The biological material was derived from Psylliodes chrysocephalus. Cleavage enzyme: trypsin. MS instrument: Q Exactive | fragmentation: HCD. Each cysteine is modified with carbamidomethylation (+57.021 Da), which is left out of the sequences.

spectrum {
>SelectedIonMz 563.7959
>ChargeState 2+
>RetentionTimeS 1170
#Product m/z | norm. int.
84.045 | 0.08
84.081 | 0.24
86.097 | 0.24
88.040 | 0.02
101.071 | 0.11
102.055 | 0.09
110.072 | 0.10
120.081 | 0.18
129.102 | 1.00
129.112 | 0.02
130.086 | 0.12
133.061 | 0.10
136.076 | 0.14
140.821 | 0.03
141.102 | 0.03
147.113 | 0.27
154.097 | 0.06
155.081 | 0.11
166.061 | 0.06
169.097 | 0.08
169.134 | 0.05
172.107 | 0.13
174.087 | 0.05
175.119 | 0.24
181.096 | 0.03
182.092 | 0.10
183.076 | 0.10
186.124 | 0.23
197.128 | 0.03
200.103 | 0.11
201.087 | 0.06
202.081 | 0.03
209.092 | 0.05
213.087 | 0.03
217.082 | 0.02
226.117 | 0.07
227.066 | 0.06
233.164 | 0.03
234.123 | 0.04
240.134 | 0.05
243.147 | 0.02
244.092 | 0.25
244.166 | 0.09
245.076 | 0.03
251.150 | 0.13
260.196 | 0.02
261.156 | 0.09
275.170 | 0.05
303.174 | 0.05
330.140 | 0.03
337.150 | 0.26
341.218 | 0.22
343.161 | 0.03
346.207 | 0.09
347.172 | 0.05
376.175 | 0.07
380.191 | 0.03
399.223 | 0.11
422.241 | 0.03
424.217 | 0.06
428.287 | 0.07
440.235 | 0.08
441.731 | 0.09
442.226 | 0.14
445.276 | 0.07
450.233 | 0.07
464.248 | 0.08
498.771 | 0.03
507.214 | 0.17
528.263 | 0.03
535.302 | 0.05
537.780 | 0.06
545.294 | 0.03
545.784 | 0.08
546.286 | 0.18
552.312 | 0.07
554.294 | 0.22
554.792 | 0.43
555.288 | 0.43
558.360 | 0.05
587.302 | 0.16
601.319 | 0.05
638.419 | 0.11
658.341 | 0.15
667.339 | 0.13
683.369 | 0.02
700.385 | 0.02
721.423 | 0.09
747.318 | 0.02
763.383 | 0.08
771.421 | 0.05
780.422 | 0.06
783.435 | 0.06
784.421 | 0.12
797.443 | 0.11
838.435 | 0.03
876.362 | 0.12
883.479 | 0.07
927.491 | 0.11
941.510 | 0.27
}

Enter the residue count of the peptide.
It has 9 residues.

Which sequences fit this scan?
QAFLDKYNK - confident, 99%

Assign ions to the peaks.
Imm-Q-NH3	84.045
Imm-K-NH3	84.081
Imm-L/I	86.097
Imm-D	88.040
a1	101.071
Imm-F	120.081
y1-H2O	129.102
y1-NH3	130.086
Imm-Y	136.076
y1	147.113
a2	172.107
b2-H2O	182.092
b2-NH3	183.076
b2	200.103
y2-H2O	243.147
y2	261.156
b3-NH3	330.140
b3	347.172
y3	424.217
y7(2+)	464.248
y4	552.312
precursor-H2O(2+)	554.792
precursor-NH3(2+)	555.288
y5	667.339
y6	780.422
y7	927.491

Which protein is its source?
Annexin (PSYICH_LOCUS8750, A0A9P0GAD9), residues 292 to 300.

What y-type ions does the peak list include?
y1, y2, y3, y4, y5, y6 and y7.